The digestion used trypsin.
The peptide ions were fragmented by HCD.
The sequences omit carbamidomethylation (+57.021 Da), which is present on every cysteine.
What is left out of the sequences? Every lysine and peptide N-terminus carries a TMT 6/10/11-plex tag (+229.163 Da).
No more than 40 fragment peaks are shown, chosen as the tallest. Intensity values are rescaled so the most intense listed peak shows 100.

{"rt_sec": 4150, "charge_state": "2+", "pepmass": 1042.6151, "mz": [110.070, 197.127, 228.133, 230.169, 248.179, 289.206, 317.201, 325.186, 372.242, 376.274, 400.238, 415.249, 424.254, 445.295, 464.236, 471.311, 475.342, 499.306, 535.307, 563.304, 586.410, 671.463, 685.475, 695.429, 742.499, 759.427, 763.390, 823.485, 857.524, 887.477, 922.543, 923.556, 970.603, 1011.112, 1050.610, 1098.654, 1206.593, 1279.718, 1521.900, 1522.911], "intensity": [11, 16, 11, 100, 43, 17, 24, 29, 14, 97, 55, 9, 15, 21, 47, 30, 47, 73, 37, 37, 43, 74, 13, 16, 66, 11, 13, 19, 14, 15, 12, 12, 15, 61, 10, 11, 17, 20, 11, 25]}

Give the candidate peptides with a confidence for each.
SM(+15.99)VPVQVQLDAPVVK (0.99)

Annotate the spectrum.
197.127 [internal VP] | 228.133 [internal VQ] | 230.169 [tag ion] | 289.206 [a1] | 317.201 [b1] | 325.186 [internal PVQ] | 376.274 [y1] | 400.238 [b2-64] | 424.254 [internal VPVQ] | 464.236 [b2] | 475.342 [y2] | 499.306 [b3-64] | 535.307 [a3] | 563.304 [b3] | 671.463 [y4] | 695.429 [b5-64] | 742.499 [y5] | 759.427 [b5] | 823.485 [b6-64] | 857.524 [y6] | 887.477 [b6] | 970.603 [y7] | 1050.610 [b8-64]

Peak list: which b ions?
b1, b2, b3, b5 and b6.

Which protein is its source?
Regulator of chromosome condensation (Rcc1, Q8VE37, Mus musculus), residues 162 to 176.